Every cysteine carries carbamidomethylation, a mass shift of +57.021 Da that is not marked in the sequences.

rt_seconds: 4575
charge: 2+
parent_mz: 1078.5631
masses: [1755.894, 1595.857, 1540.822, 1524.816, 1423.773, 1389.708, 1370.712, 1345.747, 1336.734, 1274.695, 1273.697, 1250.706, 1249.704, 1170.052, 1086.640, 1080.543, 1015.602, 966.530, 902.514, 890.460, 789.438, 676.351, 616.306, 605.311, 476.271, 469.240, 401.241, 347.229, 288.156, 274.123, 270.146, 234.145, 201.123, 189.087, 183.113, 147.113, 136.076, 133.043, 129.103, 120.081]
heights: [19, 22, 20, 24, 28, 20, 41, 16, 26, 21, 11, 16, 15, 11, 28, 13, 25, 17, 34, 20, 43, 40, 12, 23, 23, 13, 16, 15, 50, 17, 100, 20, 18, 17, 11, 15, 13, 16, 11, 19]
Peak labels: 270.146 is b3-H2O | 288.156 is b3 | 789.438 is y7 | 676.351 is y6 | 902.514 is y8 | 1086.640 is y10 | 1423.773 is y13 | 1336.734 is y12 | 1015.602 is y9 | 1524.816 is y14 | 605.311 is y5 | 476.271 is y4 | 1595.857 is y15 | 234.145 is y2 | 1755.894 is y16 | 201.123 is internal TV | 274.123 is internal LC | 189.087 is b2 | 401.241 is b4 | 1250.706 is y11+i | 133.043 is Imm-C(cam) | 147.113 is y1 | 1249.704 is y11 | 347.229 is y3 | 136.076 is Imm-Y | 129.103 is y1-H2O | 183.113 is internal TV-H2O
Candidate: STVLCATSSYALLLAEEISK, 99%
Modified residues: only the fixed ones
Molecular formula: C94H158N22O33S
Calculated monoisotopic mass: 2155.1082 Da
Precursor mass error: +1.6 ppm
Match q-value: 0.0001
Protein: Phenylacetate-coenzyme A ligase (GQ588_07945, A0A857DKT2)
Organism: Dehalobacter restrictus
Stretches of unproven order: S1-T2

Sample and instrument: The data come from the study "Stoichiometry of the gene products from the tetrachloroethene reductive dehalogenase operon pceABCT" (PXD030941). In terms of species, the sample is from Dehalobacter restrictus. The digest was prepared with trypsin. The spectra come from Orbitrap Exploris 480, and fragmentation was by HCD.